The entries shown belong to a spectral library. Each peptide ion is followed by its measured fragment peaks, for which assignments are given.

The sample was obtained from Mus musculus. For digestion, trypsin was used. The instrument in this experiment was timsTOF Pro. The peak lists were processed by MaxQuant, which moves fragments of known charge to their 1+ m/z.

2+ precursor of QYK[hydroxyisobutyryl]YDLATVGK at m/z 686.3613
[265.136, 1] [303.205, 2](y3) [404.250, 4](y4) [406.206, 1] [468.233, 2] [475.288, 5](y5) [489.233, 12](b3-NH3) [493.230, 2](internal K[hydroxyisobutyryl]YD) [506.264, 2](b3) [507.261, 2]
[527.292, 1] [557.296, 1] [574.293, 1] [575.282, 1] [575.954, 2] [583.042, 2] [588.370, 8](y6) [601.315, 2] [633.825, 3] [643.280, 1]
[647.330, 1] [652.297, 3](b4-NH3) [666.332, 1] [668.342, 3] [670.367, 2] [679.829, 4] [688.327, 5] [703.394, 12](y7) [721.352, 3] [767.331, 4](b5-NH3)
[778.403, 2] [786.335, 1] [823.438, 1] [835.395, 1] [850.460, 1] [854.352, 1] [866.459, 23](y8) [868.446, 2] [902.519, 1] [951.442, 3](b7-NH3)
[960.603, 1] [1033.492, 1] [1052.474, 1] [1062.585, 2](y9-H2O) [1080.596, 12](y9) [1094.529, 1] [1148.538, 1] [1158.589, 1] [1158.611, 3] [1245.665, 3]
[1353.700, 89] [1370.807, 33] [1371.711, 100](p) [1375.445, 1]
Conf.: 90%